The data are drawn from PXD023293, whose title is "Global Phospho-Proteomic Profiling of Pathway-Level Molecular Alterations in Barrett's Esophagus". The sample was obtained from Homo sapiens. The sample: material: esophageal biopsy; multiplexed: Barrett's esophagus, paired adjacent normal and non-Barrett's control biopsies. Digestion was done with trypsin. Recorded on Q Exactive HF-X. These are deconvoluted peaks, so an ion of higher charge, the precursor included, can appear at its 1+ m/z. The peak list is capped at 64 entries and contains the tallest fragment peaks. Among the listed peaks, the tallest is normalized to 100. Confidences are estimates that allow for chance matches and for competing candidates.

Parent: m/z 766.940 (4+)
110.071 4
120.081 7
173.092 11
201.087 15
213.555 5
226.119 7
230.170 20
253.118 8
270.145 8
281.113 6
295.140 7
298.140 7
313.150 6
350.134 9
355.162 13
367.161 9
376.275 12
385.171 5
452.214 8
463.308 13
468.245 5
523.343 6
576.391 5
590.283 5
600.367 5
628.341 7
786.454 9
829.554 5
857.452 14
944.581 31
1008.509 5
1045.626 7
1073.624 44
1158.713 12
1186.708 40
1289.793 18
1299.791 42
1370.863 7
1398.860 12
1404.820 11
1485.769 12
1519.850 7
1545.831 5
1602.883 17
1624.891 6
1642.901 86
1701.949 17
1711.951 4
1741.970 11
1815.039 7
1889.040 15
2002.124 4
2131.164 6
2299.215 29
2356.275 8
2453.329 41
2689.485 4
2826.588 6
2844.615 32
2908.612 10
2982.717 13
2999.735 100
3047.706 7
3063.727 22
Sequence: [+229.1629]-K[+229.1629]LEDEILVM[+15.9949]DDQNNK[+229.1629]LSK[+229.1629], almost certain
PTMs: a TMT 6/10/11-plex tag on the N-terminus, a TMT 6/10/11-plex tag on K1, oxidation on M9, a TMT 6/10/11-plex tag on K15 and a TMT 6/10/11-plex tag on K18 | Chemical formula: C122[13C]16H234N28[15N]4O42S | Explained intensity: 45% | Source protein: Myosin-11 (MYH11, P35749) | Species: Homo sapiens | Neutral mass: 3063.731 Da | Residues the ladder does not order: K1-E3, Q12-K15
Assignments: 1642.901 is b10-H2O; 1073.624 is b5; 1299.791 is b7; 1186.708 is b6; 944.581 is b4; 230.170 is cleaved tag; 1289.793 is y7; 1602.883 is y10-CH4SO; 1701.949 is y11-CH4SO; 463.308 is y2; 1158.713 is a6; 1398.860 is b8; 376.275 is y1; 1404.820 is y8; 1045.626 is a5; 1815.039 is y12-CH4SO; 1370.863 is a8; 1519.850 is y9; 829.554 is b3; 576.391 is y3; 2689.485 is b17; 1711.951 is b11-CH4SO